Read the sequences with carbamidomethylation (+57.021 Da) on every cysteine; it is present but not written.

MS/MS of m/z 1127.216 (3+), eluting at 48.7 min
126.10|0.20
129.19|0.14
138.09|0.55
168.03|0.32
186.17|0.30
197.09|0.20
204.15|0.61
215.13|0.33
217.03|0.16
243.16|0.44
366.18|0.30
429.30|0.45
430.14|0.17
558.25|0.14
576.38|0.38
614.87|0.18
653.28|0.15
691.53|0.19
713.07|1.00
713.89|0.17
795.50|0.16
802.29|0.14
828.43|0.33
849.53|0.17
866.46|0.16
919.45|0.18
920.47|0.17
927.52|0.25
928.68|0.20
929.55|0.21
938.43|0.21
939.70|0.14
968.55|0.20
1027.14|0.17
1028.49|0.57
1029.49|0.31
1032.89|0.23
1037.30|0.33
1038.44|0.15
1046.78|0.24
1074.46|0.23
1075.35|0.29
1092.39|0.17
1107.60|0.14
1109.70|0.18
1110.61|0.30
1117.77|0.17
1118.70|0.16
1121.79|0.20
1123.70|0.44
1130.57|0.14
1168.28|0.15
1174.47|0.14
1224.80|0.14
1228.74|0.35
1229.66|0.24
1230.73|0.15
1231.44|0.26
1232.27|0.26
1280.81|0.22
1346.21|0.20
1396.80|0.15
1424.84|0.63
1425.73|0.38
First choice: LESEETMVLEAHDAQ(deam)GDVPVTVTVHDFPGKK
ID confidence: 0.80
Other contenders: -
Measured neutral mass: 3378.626 Da
Fragment assignments: y2^2 at 138.09; a2 at 215.13; b2 at 243.16; y4 at 429.30; y4 isotope at 430.14; y5 at 576.38; y11^2 at 614.87; y6 at 691.53; y13^2 at 713.07; b7-H2O at 802.29; y7 at 828.43; b8 at 919.45; y8 at 927.52; y18-H2O^2 at 939.70; b19^2 at 1027.14; y9 at 1028.49; y9 isotope at 1029.49; y29^3 at 1046.78; y20^2 at 1074.46; y22^2 at 1174.47; y11 at 1228.74; y11 isotope at 1229.66; y23^2 at 1231.44; y24^2 at 1280.81; y25^2 at 1346.21; y26^2 at 1396.80; y13 at 1424.84; y13 isotope at 1425.73

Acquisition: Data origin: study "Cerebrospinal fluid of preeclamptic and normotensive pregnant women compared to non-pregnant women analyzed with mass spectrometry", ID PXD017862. The sample was prepared from Homo sapiens. Enzymatic digestion was performed using trypsin. Mass spectrometer Orbitrap Fusion Lumos, fragmentation HCD. Expect fragment mass errors of up to 0.5 m/z.